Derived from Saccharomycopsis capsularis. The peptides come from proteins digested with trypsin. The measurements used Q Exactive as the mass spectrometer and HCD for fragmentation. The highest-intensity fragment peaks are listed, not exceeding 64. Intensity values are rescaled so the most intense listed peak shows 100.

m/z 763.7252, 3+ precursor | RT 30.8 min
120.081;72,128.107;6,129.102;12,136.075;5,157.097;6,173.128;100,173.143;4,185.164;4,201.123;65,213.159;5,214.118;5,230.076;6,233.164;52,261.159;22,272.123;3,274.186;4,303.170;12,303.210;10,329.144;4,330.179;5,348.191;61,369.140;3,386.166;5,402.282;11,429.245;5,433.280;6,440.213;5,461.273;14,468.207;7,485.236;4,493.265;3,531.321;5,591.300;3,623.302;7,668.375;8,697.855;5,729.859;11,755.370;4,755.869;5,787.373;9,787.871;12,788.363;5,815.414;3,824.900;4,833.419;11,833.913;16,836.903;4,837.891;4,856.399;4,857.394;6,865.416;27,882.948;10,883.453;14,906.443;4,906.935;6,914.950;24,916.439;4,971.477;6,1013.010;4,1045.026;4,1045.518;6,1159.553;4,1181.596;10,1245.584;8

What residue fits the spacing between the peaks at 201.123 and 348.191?
For a gap of 147.068, the match is phenylalanine (F), with residue mass 147.068.

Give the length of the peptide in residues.
20 amino acid residues.

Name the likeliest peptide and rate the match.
{"SIFIVGVDNVSSQQM[Oxidation]HEVRK": "very strong, 99%"}

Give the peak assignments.
y2 +RK (303.210), y3 +V (402.282), y4 +E (531.321), y5 +H (668.375), y6 +M[Oxidation] (815.414), y10 (1245.584), y10(2+) (623.302), y12(2+) +NV (729.859), y13(2+) +D (787.373), y14(2+) +V (836.903), y15(2+) +G (865.416), y16(2+) +V (914.950), y17(2+) +I (971.477), y18(2+) +F (1045.026), b2 +SI (201.123), b3 +F (348.191), b4 +I (461.273), y1-18 (129.102), y10-64 (1181.596), y10-64(2+) (591.300), y12-64(2+) (697.855), y13-64(2+) (755.370), y15-64(2+) (833.419), y15-18(2+) (856.399), y16-64(2+) (882.948), y16-17(2+) (906.443), b3-18 (330.179), a2 (173.128), a4 (433.280), internal-VG (157.097), internal-IV-28 (185.164), internal-IV (213.159), internal-NV (214.118), internal-DN (230.076), internal-IF-28 (233.164), internal-IF (261.159), internal-GVD (272.123), internal-VDN (329.144), internal-GVDN (386.166), immonium F (120.081), y13-64(2+) M+1 (755.869), y13(2+) M+1 (787.871), y16-64(2+) M+1 (883.453), y18(2+) M+1 (1045.518)

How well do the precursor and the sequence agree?
The calculated m/z is 763.7267, so the error is -2.0 ppm.

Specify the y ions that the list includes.
y2, y3, y4, y5, y6, y10, y12, y13, y14, y15, y16, y17 and y18.